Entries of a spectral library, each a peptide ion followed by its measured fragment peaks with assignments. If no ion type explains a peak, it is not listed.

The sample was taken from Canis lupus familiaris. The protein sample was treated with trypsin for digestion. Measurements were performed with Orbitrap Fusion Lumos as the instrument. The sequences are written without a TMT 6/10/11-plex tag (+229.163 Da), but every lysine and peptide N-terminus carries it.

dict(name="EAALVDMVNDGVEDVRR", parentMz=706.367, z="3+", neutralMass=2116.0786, mass=[104.053, 175.119, 215.103, 230.170, 331.218, 359.213, 402.255, 413.262, 430.250, 430.288, 473.246, 501.287, 614.371, 674.353, 713.441, 756.402, 813.424, 828.467, 830.449, 959.508, 1042.494, 1287.651, 1289.629], rel_int=[9, 36, 10, 22, 8, 10, 7, 9, 20, 38, 5, 39, 69, 12, 20, 6, 8, 95, 100, 26, 13, 10, 14], assignment=["imm. M", "y1", "int(VD)", "intact tag", "y2", "b1", "a2", "y3-NH3", "b2", "y3", "y8 2+", "b3", "b4", "y5", "b5", "y6-NH3", "y7-NH3", "b6", "y7", "b7", "y9-NH3", "b10", "y11"])
ID confidence: firm

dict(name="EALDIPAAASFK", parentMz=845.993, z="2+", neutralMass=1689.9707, mass=[230.170, 240.134, 331.219, 359.213, 376.276, 402.255, 430.249, 515.341, 523.344, 543.334, 610.376, 658.361, 681.415, 752.453, 771.446, 823.489, 868.495, 920.542, 939.541, 1033.627, 1148.652, 1261.730, 1332.777], rel_int=[26, 3, 7, 17, 15, 6, 16, 4, 9, 7, 14, 100, 9, 6, 24, 3, 3, 49, 6, 12, 4, 3, 3], assignment=["intact tag", "int(PAA)", "a1", "b1", "y1", "a2", "b2", "a3", "y2", "b3", "y3", "b4", "y4", "y5", "b5", "y6", "b6", "y7", "b7", "y8", "y9", "y10", "y11"])
ID confidence: firm

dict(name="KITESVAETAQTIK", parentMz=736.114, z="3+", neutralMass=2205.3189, mass=[230.170, 376.276, 489.360, 500.316, 587.429, 590.408, 701.441, 718.465, 789.504, 801.562, 808.966, 890.551, 902.611, 930.604, 989.640, 1017.628, 1019.594, 1088.710, 1090.629, 1098.689, 1116.704, 1187.743, 1316.783, 1399.823, 1417.833, 1488.867], rel_int=[100, 55, 33, 11, 11, 37, 13, 19, 24, 10, 6, 12, 6, 35, 17, 11, 8, 35, 8, 7, 54, 54, 60, 20, 15, 7], assignment=["intact tag", "y1", "y2", "b5-H2O 2+", "b1", "y3", "y4-NH3", "y4", "y5", "b3", "b11 2+", "y6", "a4", "b4", "a5", "b5", "y7", "a6", "y8", "b6-H2O", "b6", "b7", "b8", "b9-H2O", "b9", "b10"])
ID confidence: firm

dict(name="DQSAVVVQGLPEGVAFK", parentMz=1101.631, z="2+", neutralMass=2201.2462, mass=[230.170, 345.197, 376.275, 454.229, 473.255, 523.346, 532.293, 560.288, 594.382, 603.331, 613.315, 631.325, 702.400, 730.393, 750.474, 801.465, 829.462, 928.530, 976.566, 1056.594, 1113.611, 1146.673, 1226.695, 1256.724, 1274.731, 1373.800, 1472.862], rel_int=[62, 30, 47, 8, 15, 33, 9, 20, 40, 18, 10, 59, 17, 100, 15, 7, 97, 36, 87, 22, 34, 25, 19, 8, 11, 18, 10], assignment=["intact tag", "b1", "y1", "int(PEGVA)", "b2", "y2", "a3", "b3", "y3", "a4", "b4-H2O", "b4", "a5", "b5", "y5", "a6", "b6", "b7", "y7", "b8", "b9", "y9", "b10", "y10-H2O", "y10", "y11", "y12"])
ID confidence: firm

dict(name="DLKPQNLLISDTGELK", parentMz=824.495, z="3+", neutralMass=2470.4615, mass=[230.170, 345.197, 376.276, 408.273, 430.287, 458.281, 489.360, 520.830, 618.403, 675.427, 747.475, 776.472, 787.542, 790.993, 815.541, 848.505, 891.498, 978.530, 1091.615, 1154.694, 1204.706, 1239.783, 1267.778, 1380.861], rel_int=[68, 28, 49, 25, 9, 10, 26, 19, 10, 21, 19, 36, 11, 9, 22, 18, 21, 61, 33, 98, 18, 61, 100, 69], assignment=["intact tag", "b1", "y1", "b3 2+", "a2", "b2", "y2", "b5 2+", "y3", "y4", "b9 2+", "y5", "a3", "b10 2+", "b3", "b11 2+", "y6", "y7", "y8", "b6", "y9", "a7", "b7", "b8"])
ID confidence: firm